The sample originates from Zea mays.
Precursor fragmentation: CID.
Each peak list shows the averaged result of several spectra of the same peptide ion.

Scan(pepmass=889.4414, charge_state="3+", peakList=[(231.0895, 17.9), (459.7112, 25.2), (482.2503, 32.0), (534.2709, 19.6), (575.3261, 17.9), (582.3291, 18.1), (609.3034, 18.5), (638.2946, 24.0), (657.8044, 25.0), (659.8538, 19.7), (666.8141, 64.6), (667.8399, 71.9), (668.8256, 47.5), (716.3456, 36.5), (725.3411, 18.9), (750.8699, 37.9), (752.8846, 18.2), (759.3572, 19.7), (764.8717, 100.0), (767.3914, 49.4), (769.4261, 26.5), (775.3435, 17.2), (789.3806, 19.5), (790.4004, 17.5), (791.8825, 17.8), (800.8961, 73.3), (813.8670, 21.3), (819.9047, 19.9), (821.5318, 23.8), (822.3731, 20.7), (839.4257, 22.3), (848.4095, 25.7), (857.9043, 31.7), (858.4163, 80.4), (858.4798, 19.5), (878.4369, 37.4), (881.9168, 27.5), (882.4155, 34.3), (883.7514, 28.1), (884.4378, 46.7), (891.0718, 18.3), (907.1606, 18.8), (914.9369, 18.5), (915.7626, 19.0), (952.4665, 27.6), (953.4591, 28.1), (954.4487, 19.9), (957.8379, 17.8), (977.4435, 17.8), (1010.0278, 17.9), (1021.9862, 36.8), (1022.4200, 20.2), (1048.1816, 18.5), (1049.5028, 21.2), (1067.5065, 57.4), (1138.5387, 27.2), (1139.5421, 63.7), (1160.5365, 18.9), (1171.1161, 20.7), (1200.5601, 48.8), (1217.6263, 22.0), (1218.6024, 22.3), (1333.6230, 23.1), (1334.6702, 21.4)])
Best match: GPLENLLDHLDDPVAN[Deamidated]NAWVYATK
Est. probability: 60%
Runners-up: GPLENLLDHLDDPVANN[Deamidated]AWVYATK, 25%
The doubt is over which residue is modified.
Fragment assignments (best match):
y4+ 482.2503
y9++ 534.2709
b11++ 609.3034
b12-H2O++ 657.8044
b12++ 666.8141
y12++ 667.8399
y13-H2O++ 716.3456
y13++ 725.3411
b14++ 764.8717
y6+ 767.3914
b15-NH3++ 791.8825
y15++ 839.4257
b16++ 857.9043
precursor-NH3+++ 883.7514
b17++ 914.9369
y8+ 952.4665
y8+ isotope 953.4591
y8+ 2nd isotope 954.4487
y18++ 1021.9862
y9-H2O+ 1049.5028
y9+ 1067.5065
y10+ 1138.5387
b11-NH3+ 1200.5601
b11+ 1217.6263
y12+ 1334.6702